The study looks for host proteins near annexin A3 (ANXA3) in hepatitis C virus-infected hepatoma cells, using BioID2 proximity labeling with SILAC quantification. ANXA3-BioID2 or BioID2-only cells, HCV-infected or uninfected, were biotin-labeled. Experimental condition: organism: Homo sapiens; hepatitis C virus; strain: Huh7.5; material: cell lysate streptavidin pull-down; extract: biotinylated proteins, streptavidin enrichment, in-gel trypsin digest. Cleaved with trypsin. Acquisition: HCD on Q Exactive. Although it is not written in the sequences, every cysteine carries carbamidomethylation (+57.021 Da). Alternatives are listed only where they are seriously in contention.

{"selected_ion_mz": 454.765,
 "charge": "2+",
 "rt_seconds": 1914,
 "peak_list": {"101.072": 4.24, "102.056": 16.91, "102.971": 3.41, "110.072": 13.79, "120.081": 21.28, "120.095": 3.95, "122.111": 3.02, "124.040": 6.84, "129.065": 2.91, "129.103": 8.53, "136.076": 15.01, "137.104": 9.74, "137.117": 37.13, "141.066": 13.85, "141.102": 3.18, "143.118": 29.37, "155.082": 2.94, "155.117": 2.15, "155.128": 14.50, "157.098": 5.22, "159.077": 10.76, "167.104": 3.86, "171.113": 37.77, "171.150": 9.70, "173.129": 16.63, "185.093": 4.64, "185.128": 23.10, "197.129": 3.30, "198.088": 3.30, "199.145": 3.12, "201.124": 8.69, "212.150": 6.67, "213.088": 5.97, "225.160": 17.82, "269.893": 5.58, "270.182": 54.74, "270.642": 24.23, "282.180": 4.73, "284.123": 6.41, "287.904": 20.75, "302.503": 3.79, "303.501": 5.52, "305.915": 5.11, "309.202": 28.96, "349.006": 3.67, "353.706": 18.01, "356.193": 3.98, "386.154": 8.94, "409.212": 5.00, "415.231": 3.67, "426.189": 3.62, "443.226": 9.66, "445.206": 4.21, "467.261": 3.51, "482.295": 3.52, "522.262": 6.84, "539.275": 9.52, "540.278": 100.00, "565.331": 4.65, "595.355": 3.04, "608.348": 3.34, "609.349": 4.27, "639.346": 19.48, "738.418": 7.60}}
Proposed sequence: GLVVPSGGGR(+10) (very strong, 99%)
PTMs: a heavy SILAC label on R10; Formula: C32[13C]6H67N9[15N]4O12; Calculated monoisotopic mass: 907.5115 Da; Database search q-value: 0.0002; Source protein: Nuclear pore complex protein Nup50 (NUP50, Q9UKX7); Location: 63-72; Order not fixed by the main ion series: G1-L2
Assigned peaks: 143.12 -> a2, 157.10 -> PS-28 internal, 171.11 -> b2, 171.15 -> VV-28 internal, 185.09 -> PS internal, 185.13 -> y1, 197.13 -> VP internal, 199.15 -> VV internal, 270.18 -> b3, 270.64 -> y6(2+), 356.19 -> y4, 443.23 -> y5, 522.26 -> y6-18, 540.28 -> y6, 639.35 -> y7, 738.42 -> y8